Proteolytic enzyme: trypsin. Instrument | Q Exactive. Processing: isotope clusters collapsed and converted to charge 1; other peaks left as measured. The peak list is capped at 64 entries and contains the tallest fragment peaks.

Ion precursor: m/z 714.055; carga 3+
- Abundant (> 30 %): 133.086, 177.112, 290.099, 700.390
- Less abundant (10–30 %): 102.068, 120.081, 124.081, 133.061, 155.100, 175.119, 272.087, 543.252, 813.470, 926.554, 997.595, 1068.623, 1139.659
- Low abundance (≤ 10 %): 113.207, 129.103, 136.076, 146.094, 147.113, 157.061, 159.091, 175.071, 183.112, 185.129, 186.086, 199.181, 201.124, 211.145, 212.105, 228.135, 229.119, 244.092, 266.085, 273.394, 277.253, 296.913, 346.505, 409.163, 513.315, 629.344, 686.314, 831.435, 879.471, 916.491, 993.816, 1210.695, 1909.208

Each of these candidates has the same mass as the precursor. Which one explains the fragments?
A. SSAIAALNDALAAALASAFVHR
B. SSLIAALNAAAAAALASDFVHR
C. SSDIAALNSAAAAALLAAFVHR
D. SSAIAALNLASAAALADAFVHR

SSDIAALNSAAAAALLAAFVHR, labeled C. For the b and y ions, the match counts are 3 for A, 2 for B, 11 for C and 3 for D.

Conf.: almost certain, 99%
Peak labels:
120.081: immonium F
157.061: b2-H2O
175.071: b2
175.119: y1
272.087: b3-H2O
290.099: b3
629.344: y5
700.390: y6
813.470: y7
926.554: y8
997.595: y9
1068.623: y10
1139.659: y11
1210.695: y12